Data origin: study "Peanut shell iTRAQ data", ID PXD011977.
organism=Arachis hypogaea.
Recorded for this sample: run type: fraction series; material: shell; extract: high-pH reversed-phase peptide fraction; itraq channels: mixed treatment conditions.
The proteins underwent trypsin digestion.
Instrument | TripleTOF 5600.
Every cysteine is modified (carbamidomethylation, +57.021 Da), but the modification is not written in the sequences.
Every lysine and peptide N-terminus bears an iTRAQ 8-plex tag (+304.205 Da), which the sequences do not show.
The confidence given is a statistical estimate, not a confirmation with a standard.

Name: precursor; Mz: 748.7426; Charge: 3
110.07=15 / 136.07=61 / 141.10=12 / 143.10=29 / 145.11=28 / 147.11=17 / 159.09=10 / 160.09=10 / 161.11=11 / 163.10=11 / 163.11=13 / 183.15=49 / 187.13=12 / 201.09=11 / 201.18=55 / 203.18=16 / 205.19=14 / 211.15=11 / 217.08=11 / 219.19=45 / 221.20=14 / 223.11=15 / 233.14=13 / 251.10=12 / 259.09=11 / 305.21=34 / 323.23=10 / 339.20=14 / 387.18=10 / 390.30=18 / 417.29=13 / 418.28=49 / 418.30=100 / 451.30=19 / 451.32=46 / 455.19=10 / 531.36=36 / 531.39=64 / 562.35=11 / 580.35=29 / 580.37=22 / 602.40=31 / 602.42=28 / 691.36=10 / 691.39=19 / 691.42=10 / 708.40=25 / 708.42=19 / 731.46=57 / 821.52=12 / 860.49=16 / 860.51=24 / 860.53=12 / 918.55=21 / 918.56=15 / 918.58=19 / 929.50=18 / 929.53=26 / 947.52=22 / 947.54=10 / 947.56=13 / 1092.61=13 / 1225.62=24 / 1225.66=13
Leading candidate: LIAEESYDTPIQEK
Confidence: 0.99
Lower-ranked matches: none close
PTMs: only the fixed ones | Calculated mass: 2243.2147 Da | Mass error: -3.9 ppm | Share of listed intensity explained: 37% | Backbone bonds with an ion: 11 of 13 | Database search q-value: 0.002 | Protein match: Protein SGT1 homolog (Ahy_B05g073887, A0A444YXB6) | Residues: 116-129 | Species: Arachis hypogaea | Precursor neutral mass: 2243.206 Da | Stretches of unproven order: Y7-D8, P10-I11
Peak identities:
136.07 immonium Y
339.20 int. PIQ
418.30 b(1)
451.32 y(1)
531.39 b(2)
562.35 y(2)-H2O
580.37 y(2)
602.42 b(3)
691.39 y(3)-NH3
708.42 y(3)
731.46 b(4)
860.51 b(5)
918.56 y(5)
929.53 b(6)-H2O
947.54 b(6)
1225.62 b(8)